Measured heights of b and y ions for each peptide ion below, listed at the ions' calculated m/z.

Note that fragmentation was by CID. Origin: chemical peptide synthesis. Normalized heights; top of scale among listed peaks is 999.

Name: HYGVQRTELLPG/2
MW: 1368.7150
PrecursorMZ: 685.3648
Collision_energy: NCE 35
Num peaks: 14
286.176 10 y3
301.130 60 b2
457.219 20 b4
486.238 30 b8^2
542.780 200 b9^2
585.278 80 b5
599.322 999 b10^2
647.849 40 b11^2
913.510 20 y8
971.469 10 b8
1069.600 110 y10
1084.553 40 b9
1197.637 240 b10
1232.663 20 y11

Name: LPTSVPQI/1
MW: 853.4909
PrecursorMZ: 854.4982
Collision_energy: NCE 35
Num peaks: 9
312.192 20 b3
357.213 999 y3
399.224 30 b4
456.282 40 y4
498.292 819 b5
543.314 10 y5
595.345 10 b6
723.404 100 b7
741.414 50 y7

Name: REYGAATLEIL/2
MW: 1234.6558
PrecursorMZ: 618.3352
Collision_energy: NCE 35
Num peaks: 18
245.186 80 y2
374.229 30 y3
375.182 10 b7^2
431.725 30 b8^2
449.214 10 b3
487.313 140 y4
496.246 519 b9^2
506.236 20 b4
552.788 999 b10^2
577.273 60 b5
588.360 60 y5
648.310 70 b6
659.397 20 y6
749.358 70 b7
862.442 150 b8
950.519 20 y9
991.484 500 b9
1104.568 40 b10

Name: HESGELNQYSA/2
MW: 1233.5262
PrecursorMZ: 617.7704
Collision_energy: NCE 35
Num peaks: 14
177.087 50 y2
267.109 20 b2
340.150 150 y3
448.199 40 b8^2
468.209 90 y4
529.731 569 b9^2
540.205 100 b5
573.247 999 b10^2
582.252 160 y5
653.289 210 b6
695.336 60 y6
767.332 120 b7
895.390 340 b8
1058.454 430 b9

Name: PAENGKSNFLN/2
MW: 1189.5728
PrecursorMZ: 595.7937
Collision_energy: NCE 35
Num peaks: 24
169.097 43 b2
246.145 174 y2
298.140 348 b3
299.153 43 b6^2
393.213 87 y3
399.691 65 b8^2
412.183 282 b4
447.227 87 y8^2
469.204 152 b5
473.225 261 b9^2
507.256 695 y4
511.749 130 y9^2
529.767 999 b10^2
547.267 87 y10^2
597.299 65 b6
684.331 217 b7
722.383 282 y6
779.405 521 y7
798.374 217 b8
893.448 630 y8
945.442 434 b9
1022.490 673 y9
1058.526 565 b10
1093.527 217 y10

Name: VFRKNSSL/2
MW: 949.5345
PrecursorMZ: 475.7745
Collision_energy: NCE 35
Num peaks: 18
219.134 465 y2
247.144 93 b2
266.174 23 b4^2
306.166 70 y3
323.195 93 b5^2
352.706 93 y6^2
366.711 325 b6^2
403.245 186 b3
410.227 999 b7^2
420.209 70 y4
426.240 465 y7^2
531.340 256 b4
548.304 139 y5
645.383 279 b5
704.405 232 y6
732.415 256 b6
819.447 46 b7
851.473 70 y7

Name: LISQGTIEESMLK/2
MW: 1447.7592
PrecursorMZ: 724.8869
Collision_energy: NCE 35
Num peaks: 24
227.175 143 b2
260.197 39 y2
314.207 65 b3
391.237 52 y3
442.266 65 b4
478.269 208 y4
499.287 52 b5
568.287 78 y10^2
600.335 65 b6
607.312 143 y5
611.803 921 y11^2
668.345 117 y12^2
713.419 78 b7
736.355 376 y6
842.462 52 b8
849.439 221 y7
950.486 195 y8
971.504 52 b9
1007.508 714 y9
1058.536 26 b10
1135.566 169 y10
1189.577 26 b11
1222.598 999 y11
1302.661 78 b12

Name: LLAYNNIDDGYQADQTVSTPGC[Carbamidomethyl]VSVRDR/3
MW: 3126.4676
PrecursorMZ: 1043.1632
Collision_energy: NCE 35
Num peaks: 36
446.247 20 y3
461.276 20 b4
523.264 220 y9^2
573.788 140 y10^2
575.319 30 b5
617.304 360 y11^2
666.838 80 y12^2
689.362 40 b6
717.362 110 y13^2
731.416 10 y6
781.391 170 y14^2
802.446 50 b7
838.905 90 y15^2
874.423 170 y16^2
891.447 20 y7
917.473 40 b8
938.453 170 y17^2
948.468 10 y8
1019.984 100 y18^2
1032.500 90 b9
1048.495 100 y19^2
1089.521 20 b10
1106.008 190 y20^2
1146.568 30 y10
1163.522 999 y21^2
1220.064 330 y22^2
1252.584 20 b11
1277.085 390 y23^2
1334.107 490 y24^2
1380.643 20 b12
1415.638 320 y25^2
1433.717 20 y13
1451.157 400 y26^2
1451.680 310 b13
1561.775 10 y14
1894.882 20 b17

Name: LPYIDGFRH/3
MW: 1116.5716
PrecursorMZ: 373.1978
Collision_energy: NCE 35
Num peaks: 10
156.077 20 y1
211.144 40 b2
258.638 170 y4^2
454.225 220 y7^2
481.758 20 b8^2
502.751 999 y8^2
516.268 30 y4
602.318 50 b5
631.295 30 y5
744.379 20 y6

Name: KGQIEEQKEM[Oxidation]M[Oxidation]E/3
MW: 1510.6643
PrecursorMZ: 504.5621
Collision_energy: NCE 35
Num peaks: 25
148.060 57 y1
278.658 57 b5^2
295.096 143 y2
314.182 57 b3
343.179 86 b6^2
350.138 29 y5^2
407.209 143 b7^2
414.167 114 y6^2
427.266 228 b4
442.131 86 y3
471.256 228 b8^2
478.689 143 y7^2
535.777 200 b9^2
543.210 57 y8^2
556.309 257 b5
571.174 114 y4
599.752 29 y9^2
609.295 856 b10^2
682.813 999 b11^2
685.352 200 b6
692.292 542 y11^2
699.269 228 y5
813.410 143 b7
827.327 86 y6
956.370 29 y7

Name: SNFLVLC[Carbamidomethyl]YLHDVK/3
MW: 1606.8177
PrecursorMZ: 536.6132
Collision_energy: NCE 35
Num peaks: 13
202.082 100 b2
246.181 40 y2
349.151 70 b3
462.235 20 b4
467.726 30 y7^2
524.268 150 y8^2
561.303 10 b5
573.802 260 y9^2
630.344 380 y10^2
674.387 20 b6
681.829 50 b11^2
703.879 999 y11^2
760.900 50 y12^2

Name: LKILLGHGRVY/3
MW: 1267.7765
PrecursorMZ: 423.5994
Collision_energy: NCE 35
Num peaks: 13
242.186 60 b2
316.169 30 y5^2
344.680 30 y6^2
355.270 20 b3
388.263 20 b7^2
401.222 50 y7^2
457.764 80 y8^2
494.272 50 y4
514.306 999 y9^2
578.353 110 y10^2
631.331 10 y5
688.353 30 y6
801.437 20 y7

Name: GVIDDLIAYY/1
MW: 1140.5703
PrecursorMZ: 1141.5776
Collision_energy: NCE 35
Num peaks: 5
500.235 20 b5
613.319 70 b6
726.403 190 b7
797.440 310 b8
960.504 999 b9